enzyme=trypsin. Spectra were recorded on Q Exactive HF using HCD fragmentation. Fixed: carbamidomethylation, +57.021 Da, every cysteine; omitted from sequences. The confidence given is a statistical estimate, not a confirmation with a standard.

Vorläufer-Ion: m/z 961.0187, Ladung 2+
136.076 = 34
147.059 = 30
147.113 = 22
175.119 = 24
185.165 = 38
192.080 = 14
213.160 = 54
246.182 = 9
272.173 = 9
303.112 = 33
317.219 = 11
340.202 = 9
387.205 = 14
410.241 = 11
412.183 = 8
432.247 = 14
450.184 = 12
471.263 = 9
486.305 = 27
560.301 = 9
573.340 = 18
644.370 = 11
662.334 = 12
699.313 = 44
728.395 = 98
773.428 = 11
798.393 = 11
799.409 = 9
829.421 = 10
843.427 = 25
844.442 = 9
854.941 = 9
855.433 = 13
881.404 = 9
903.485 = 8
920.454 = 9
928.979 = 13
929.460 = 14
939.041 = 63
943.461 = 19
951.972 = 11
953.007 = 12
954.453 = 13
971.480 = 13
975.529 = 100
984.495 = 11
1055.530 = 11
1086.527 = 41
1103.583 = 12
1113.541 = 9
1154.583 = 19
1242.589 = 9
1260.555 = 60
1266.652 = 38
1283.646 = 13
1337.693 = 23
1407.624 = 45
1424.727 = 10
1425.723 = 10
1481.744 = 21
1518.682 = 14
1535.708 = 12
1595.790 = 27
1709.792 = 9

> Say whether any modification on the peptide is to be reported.
No modification to report.

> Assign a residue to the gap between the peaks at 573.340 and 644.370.
They sit 71.030 apart, and that matches alanine (A) (residue mass 71.037).

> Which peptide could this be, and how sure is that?
1) VLINGSAYQPSFASPNKK | 99%

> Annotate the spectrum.
m/z 147.113: y1
m/z 486.305: y4
m/z 573.340: y5
m/z 644.370: y6
m/z 975.529: y9
m/z 1103.583: y10
m/z 1266.652: y11
m/z 1337.693: y12
m/z 1424.727: y13
m/z 1481.744: y14
m/z 1595.790: y15
m/z 798.393: y15++
m/z 854.941: y16++
m/z 213.160: b2
m/z 773.428: y7-H2O
m/z 929.460: b9-NH3
m/z 185.165: a2
m/z 340.202: int PNK
m/z 136.076: imm Y
m/z 1425.723: y13 isotope

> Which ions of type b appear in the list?
b2.

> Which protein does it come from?
Isoform A of Protein SON (SON, P18583-2), residues 2089 to 2106.